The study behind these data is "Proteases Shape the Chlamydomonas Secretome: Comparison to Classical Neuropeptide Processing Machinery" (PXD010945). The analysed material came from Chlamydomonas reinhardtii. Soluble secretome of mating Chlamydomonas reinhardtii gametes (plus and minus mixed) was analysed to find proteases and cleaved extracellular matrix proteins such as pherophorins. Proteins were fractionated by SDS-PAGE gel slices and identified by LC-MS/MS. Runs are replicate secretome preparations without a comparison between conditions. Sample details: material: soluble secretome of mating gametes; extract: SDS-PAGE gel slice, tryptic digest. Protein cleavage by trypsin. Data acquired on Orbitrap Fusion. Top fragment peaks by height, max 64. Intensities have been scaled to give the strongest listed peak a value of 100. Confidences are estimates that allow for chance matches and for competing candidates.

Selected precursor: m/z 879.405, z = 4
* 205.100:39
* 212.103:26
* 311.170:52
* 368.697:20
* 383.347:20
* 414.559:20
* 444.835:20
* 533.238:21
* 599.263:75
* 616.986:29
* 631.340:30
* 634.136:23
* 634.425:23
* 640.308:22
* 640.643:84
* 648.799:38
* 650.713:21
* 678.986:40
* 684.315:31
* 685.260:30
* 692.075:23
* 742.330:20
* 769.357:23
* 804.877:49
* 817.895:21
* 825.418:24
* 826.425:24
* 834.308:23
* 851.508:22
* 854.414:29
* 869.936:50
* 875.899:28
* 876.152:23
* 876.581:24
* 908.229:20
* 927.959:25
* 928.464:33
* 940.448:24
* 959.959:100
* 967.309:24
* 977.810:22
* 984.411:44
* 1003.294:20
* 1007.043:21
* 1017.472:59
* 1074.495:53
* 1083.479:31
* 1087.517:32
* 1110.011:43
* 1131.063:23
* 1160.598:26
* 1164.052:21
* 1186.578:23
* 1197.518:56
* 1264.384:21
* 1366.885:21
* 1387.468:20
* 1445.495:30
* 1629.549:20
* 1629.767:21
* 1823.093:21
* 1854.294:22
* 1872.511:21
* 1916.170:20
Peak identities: y7 = 631.340; y9 +GH = 825.418; y10 +D = 940.448; y11 +F = 1087.517; y12 +V = 1186.578; y15²⁺ +M(+15.99)FG = 769.357; y16²⁺ +A = 804.877; y17²⁺ +V = 854.414; y19²⁺ +PN = 959.959; y19³⁺ = 640.308; y20²⁺ +D = 1017.472; y21²⁺ +N = 1074.495; y22²⁺ +A = 1110.011; b6 = 685.260; b9 +VAE = 984.411; b10 +V = 1083.479; b11 +N = 1197.518; b11²⁺ = 599.263; b12²⁺ +V = 648.799; b13²⁺ +A = 684.315; y19-CH4SO²⁺ = 927.959; b10-H2O²⁺ = 533.238; a2 = 205.100; internal-PN = 212.103; internal-PNV = 311.170; y9 13C = 826.425; y19-CH4SO²⁺ 13C = 928.464
Peptide: TMEDAHVAEVNVANDPNVAM(+15.99)FGVFDGHGGAEVAK (prob. 90%)
Calculated mass: 3513.5929 Da
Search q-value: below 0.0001
Measured neutral mass: 3513.591 Da